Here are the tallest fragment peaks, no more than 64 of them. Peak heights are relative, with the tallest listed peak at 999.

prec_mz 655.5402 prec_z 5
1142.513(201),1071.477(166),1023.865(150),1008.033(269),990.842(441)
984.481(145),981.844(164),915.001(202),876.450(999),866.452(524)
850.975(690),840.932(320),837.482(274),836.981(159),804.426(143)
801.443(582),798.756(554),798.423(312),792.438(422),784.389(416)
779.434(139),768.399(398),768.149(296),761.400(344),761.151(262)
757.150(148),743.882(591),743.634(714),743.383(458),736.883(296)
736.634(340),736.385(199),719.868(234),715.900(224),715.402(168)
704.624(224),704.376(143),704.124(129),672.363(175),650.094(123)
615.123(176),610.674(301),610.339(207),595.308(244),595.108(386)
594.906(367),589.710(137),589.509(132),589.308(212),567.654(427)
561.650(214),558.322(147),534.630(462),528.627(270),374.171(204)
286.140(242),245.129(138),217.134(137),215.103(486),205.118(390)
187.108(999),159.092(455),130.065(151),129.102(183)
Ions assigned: {"205.12": "y2", "715.40": "b12(2+)", "801.44": "b14(2+)", "534.63": "b14(3+)", "850.98": "b15(2+)", "567.65": "b15(3+)", "915.00": "b16(2+)", "610.34": "b16(3+)", "1008.03": "b18(2+)", "672.36": "b18(3+)", "804.43": "b21(3+)", "866.45": "b22(3+)", "990.84": "b25(3+)", "1023.87": "b26(3+)", "187.11": "y2-H2O", "792.44": "b14-H2O(2+)", "374.17": "int. PFE", "159.09": "W immonium", "610.67": "b16(3+)+i", "715.90": "b12(2+)+i"}
Call: DAKRLIGRKFEDATVQADMKHWPFEVVS
Probability correct: 90%
Formula: C147H229N41O42S; Error: -3.6 ppm; Explained intensity: 38%; Precursor neutral mass: 3272.665 Da; Order not shown by the fragments: D1-D12, A13-T14, A17-D18, M19-H21, P23-E25, V27-S28

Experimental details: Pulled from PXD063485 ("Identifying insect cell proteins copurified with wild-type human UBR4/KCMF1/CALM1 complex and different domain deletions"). The material is from Trichoplusia ni. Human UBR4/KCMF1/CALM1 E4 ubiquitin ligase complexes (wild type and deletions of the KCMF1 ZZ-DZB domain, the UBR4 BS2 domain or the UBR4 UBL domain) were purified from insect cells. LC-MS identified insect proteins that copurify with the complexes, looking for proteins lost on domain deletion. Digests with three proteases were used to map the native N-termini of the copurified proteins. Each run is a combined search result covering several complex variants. Sample conditions: strain: High Five cells; material: purified recombinant human UBR4/KCMF1/CALM1 complex with copurified insect proteins; extract: HisTrap affinity and size-exclusion purification. Proteins were cut into peptides with Asp-N. Spectra from Orbitrap Exploris 480, fragmentation method HCD.